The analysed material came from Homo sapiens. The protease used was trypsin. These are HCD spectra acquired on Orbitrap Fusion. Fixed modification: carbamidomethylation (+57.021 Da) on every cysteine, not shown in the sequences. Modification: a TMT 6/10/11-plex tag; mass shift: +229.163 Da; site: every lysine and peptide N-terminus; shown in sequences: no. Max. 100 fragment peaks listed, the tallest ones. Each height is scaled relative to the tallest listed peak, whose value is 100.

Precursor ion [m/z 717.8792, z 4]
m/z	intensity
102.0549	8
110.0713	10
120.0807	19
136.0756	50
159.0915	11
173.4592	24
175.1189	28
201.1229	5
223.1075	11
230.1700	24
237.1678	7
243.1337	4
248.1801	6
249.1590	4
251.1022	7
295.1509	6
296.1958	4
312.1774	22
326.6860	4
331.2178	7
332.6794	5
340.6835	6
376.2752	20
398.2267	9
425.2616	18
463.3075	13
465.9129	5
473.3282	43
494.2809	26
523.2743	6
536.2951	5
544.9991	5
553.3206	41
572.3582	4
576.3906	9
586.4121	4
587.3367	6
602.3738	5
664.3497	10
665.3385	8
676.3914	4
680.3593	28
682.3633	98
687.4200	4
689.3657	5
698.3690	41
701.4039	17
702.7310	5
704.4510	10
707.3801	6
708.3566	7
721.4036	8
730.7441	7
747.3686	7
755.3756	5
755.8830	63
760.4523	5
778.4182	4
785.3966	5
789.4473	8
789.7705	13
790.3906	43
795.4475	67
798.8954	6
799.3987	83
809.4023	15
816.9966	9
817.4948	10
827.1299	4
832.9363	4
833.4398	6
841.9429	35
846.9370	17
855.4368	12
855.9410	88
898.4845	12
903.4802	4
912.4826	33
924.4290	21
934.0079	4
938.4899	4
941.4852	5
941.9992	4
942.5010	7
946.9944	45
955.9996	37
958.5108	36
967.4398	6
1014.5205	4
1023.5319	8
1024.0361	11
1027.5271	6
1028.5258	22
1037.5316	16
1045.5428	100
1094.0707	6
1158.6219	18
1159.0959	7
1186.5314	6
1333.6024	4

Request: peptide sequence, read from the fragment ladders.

At charge 4+, a precursor m/z of 717.8792 gives a neutral mass of 2867.488 Da.

y series, read from the C-terminus, beginning at water plus a proton (19.018):
y1 175.1189: +156.1011 = R
y2 312.1774: +137.0585 = H
y3 425.2616: +113.0842 = L/I
y4 553.3206: +128.0590 = Q
y5 682.3633: +129.0427 = E
y6 795.4475: +113.0842 = L/I
y7 958.5108: +163.0633 = Y
y8 1045.5428: +87.0320 = S
y9 1158.6219: +113.0791 = L/I
Mass difference, last y ion to MH+: 1709.87 = residues left unassigned

b series, reading in from the N-terminus, initial value a proton (1.007):
b1 331.2178: +330.2105 = T with the terminal +229.16
b2 494.2809: +163.0631 = Y
b3 680.3593: +186.0784 = W
b4 809.4023: +129.0430 = E
b5 924.4290: +115.0267 = D

Across the two ladders, b 924.4290 to the complement of y 1158.6219: 786.45 = residues left unassigned

Together the steps give TYWED[786.45 Da]LSYLEQLHR, with each open stretch written as its mass. L = Leu or Ile.

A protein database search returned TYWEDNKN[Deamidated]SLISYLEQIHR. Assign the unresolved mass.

Gap 786.45 -> NK[TMT6plex]N[Deamidated]SL (786.444)
Peptide mass: 2867.486 Da (calculated).

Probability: 95%
Explained peaks: {"E immonium": 102.0549, "H immonium": 110.0713, "Y immonium": 136.0756, "W immonium": 159.0915, "y1+": 175.1189, "internal-SL": 201.1229, "internal-SY-CO": 223.1075, "cleaved tag": 230.1700, "internal-LE": 243.1337, "internal-SY": 251.1022, "y2-NH3+": 295.1509, "y2+": 312.1774, "b1+": 331.2178, "y5-H2O++": 332.6794, "y6++": 398.2267, "y3+": 425.2616, "b2+": 494.2809, "y8++": 523.2743, "y4-NH3+": 536.2951, "y4+": 553.3206, "internal-DNK": 587.3367, "y5-H2O+": 664.3497, "y5-NH3+": 665.3385, "b3+": 680.3593, "y5+": 682.3633, "b7-H2O++": 689.3657, "b7++": 698.3690, "b8-NH3++": 747.3686, "b8++": 755.8830, "y6-NH3+": 778.4182, "b9-H2O++": 790.3906, "y6+": 795.4475, "b9++": 799.3987, "b4+": 809.4023, "b10-H2O++": 846.9370, "b10++": 855.9410, "b11-H2O++": 903.4802, "b11++": 912.4826, "b5+": 924.4290, "y7-NH3+": 941.4852, "b12-H2O++": 946.9944, "b12++": 955.9996, "y7+": 958.5108, "y8-H2O+": 1027.5271, "b13++": 1037.5316, "y8+": 1045.5428, "b14++": 1094.0707, "y9+": 1158.6219}